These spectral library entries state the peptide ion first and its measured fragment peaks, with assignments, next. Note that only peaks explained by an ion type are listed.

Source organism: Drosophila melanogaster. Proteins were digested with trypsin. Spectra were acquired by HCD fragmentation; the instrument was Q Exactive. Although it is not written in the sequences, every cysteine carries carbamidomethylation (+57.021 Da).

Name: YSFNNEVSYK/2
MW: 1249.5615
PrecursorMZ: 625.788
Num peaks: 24
120.0809 450 imm. F
129.1023 111 y1-H2O
130.0864 88 y1-NH3
136.0756 999 imm. Y
147.1125 160 y1
207.1128 115 SF-CO internal
217.0968 37 SF-H2O internal
223.1073 255 a2
229.0934 80 NN internal
233.0914 44 b2-H2O
235.1072 30 SF internal
244.0918 63 NE internal
251.1030 54 b2
262.1174 52 FN internal
310.1756 73 y2
343.1598 23 NEV internal
358.1339 93 NNE internal
376.1608 25 FNN internal
397.2081 186 y3
496.2765 73 y4
505.2039 35 FNNE internal
739.3574 33 y6
836.3787 26 y7-NH3
853.4016 51 y7
Chance of being right: 0.99

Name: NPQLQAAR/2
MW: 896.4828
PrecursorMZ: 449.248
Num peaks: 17
101.0715 229 imm. Q
115.0869 217 AA-CO internal
143.0817 104 AA internal
158.0924 200 y1-NH3
175.1190 638 y1
195.0761 327 b2-NH3
226.1185 260 PQ internal
229.1301 123 y2-NH3
242.1501 117 QL internal
246.1558 138 y2
317.1925 455 y3
323.1364 162 b3-NH3
428.2265 279 y4-NH3
445.2517 497 y4
558.3356 999 y5
669.3685 340 y6-NH3
686.3965 424 y6
Chance of being right: 0.99

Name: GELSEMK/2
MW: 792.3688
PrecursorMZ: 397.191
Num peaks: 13
102.0554 732 imm. E
104.0533 318 imm. M
129.1024 847 y1-H2O
130.0864 748 y1-NH3
147.1127 953 y1
159.0766 999 a2
187.0715 296 b2
278.1530 708 y2
312.1555 276 ELS-H2O internal
330.1640 164 ELS internal
389.1891 178 y3-H2O
494.2282 346 y4
607.3145 158 y5
Chance of being right: 0.95

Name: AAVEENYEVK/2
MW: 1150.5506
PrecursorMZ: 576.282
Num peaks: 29
102.0553 313 imm. E
115.0867 999 a2
129.1024 566 y1-H2O
130.0864 366 y1-NH3
136.0757 717 imm. Y
143.0813 924 b2
147.1127 716 y1
201.1233 781 VE-CO internal
229.1178 501 VE internal
241.0813 175 EE-H2O internal
242.1490 175 b3
244.0926 334 EN internal
246.1813 623 y2
250.1183 176 NY-CO internal
259.0918 257 EE internal
278.1129 305 NY internal
293.1143 354 YE internal
355.1245 410 EEN-H2O internal
357.2112 412 y3-H2O
373.1374 367 EEN internal
375.2249 213 y3
389.1456 231 ENY-H2O internal
407.1553 468 ENY internal
536.1974 171 EENY internal
538.2861 290 y4
652.3292 323 y5
763.3595 210 y6-H2O
781.3716 428 y6
910.4103 657 y7
Chance of being right: 0.99